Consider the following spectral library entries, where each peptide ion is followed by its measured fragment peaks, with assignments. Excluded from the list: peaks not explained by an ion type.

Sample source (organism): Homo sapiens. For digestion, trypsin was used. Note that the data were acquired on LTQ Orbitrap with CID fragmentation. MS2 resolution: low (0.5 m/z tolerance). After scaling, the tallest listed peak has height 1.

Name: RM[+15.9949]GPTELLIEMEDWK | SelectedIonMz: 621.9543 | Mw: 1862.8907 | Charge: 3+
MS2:
	333.37/0.093 (y2+)
	401.38/0.338 (b7++)
	448.54/0.365 (y3+)
	449.39/0.101 (y3+ isotope)
	458.02/1.000 (b8++)
	476.02/0.147 (y7++)
	505.38/0.103 (b9-H2O++)
	514.65/0.777 (b9++)
	577.42/0.303 (y4+)
	578.81/0.488 (b10++)
	644.63/0.174 (b11++ or y10-H2O++)
	688.43/0.224 (b6+)
	708.51/0.697 (y5+)
	709.49/0.309 (y5+ isotope)
	766.72/0.418 (b13++)
	801.53/0.208 (b7+)
	802.55/0.099 (b7+ isotope)
	819.56/0.107 (y6-H2O+)
	837.44/0.498 (y6+)
	838.53/0.267 (y6+ isotope)
	914.66/0.391 (b8+)
	915.70/0.197 (b8+ isotope)
	950.60/0.430 (y7+)
	951.58/0.155 (y7+ isotope)
Confidence: secure

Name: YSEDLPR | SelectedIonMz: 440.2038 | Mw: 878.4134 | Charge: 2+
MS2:
	175.20/0.045 (y1+)
	223.17/0.300 (a2+)
	233.26/0.070 (b2-H2O+)
	251.16/0.235 (b2+)
	272.26/0.303 (y2+)
	362.36/0.132 (b3-H2O+)
	385.36/0.217 (y3+)
	495.22/0.084 (b4+)
	500.34/0.334 (y4+)
	629.43/1.000 (y5+)
	716.49/0.306 (y6+)
Confidence: secure

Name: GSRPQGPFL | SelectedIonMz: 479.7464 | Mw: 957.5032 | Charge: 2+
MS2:
	279.34/0.022 (y2+)
	301.29/0.154 (b3+)
	340.83/0.088 (b7++)
	376.39/0.120 (y3+)
	414.36/1.000 (b8++)
	433.36/0.220 (y4+)
	434.30/0.045 (y4+ isotope)
	526.35/0.307 (b5+)
	583.37/0.166 (b6+)
	658.46/0.192 (y6+)
	827.55/0.241 (b8+)
Confidence: secure